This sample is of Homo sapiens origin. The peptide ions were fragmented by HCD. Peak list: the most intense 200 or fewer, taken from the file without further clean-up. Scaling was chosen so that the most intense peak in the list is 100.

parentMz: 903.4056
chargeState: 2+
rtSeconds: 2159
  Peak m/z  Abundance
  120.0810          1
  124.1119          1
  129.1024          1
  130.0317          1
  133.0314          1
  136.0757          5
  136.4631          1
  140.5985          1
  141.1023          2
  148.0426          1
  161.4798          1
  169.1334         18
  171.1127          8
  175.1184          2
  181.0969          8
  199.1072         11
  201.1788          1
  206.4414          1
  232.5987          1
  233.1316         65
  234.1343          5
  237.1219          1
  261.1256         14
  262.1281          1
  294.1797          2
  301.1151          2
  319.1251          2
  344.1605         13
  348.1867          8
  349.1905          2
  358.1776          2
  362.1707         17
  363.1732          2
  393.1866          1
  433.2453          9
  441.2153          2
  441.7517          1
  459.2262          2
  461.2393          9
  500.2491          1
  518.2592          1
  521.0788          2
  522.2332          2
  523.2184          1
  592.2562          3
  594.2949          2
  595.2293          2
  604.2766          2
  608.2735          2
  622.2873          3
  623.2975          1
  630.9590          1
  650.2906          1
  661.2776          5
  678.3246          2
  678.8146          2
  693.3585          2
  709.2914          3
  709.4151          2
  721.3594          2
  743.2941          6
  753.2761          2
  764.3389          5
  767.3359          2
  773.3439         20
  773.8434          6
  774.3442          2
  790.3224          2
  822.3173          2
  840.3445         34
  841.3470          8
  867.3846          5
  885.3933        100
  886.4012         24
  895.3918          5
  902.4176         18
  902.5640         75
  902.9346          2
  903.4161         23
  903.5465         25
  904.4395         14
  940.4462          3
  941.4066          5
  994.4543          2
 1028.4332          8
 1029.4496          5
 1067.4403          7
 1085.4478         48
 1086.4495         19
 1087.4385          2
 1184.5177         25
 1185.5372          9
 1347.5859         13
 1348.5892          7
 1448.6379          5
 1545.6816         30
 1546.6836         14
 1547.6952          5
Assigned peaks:
319.1251: y3
743.2941: y7
840.3445: y8
941.4066: y9
1028.4332: y10
1085.4478: y11
1184.5177: y12
1347.5859: y13
1448.6379: y14
1545.6816: y15
773.3439: y15^2+
261.1256: b2
358.1776: b3
459.2262: b4
622.2873: b5
721.3594: b6
301.1151: y3-H2O
1067.4403: y11-H2O
764.3389: y15-H2O^2+
294.1797: b3-CH4SO
441.2153: b4-H2O
604.2766: b5-H2O
233.1316: a2
594.2949: a5
171.1127: int PT-CO
181.0969: int PT-H2O
199.1072: int PT
344.1605: int PTY-H2O
362.1707: int PTY
393.1866: int TPHG
461.2393: int PTYV
518.2592: int PTYVG
522.2332: int PHGTE
650.2906: int PHGTEQ
136.0757: imm Y
234.1343: a2 iso1
262.1281: b2 iso1
363.1732: int PTY iso1
773.8434: y15^2+ iso1
774.3442: y15^2+ iso2
841.3470: y8 iso1
1086.4495: y11 iso1
1348.5892: y13 iso1
1546.6836: y15 iso1
1547.6952: y15 iso2
Possible peptides: {"M[Oxidation]LPTYVGSTPHGTEQGD": "99%"}
Mods: oxidation on M1
Monoisotopic mass: 1804.7938 Da
Precursor mass error: +1.6 ppm
Protein's organism: Homo sapiens
Measured neutral mass: 1804.797 Da
Residues whose order the peaks leave open: M1-L2, H11-E14, Q15-D17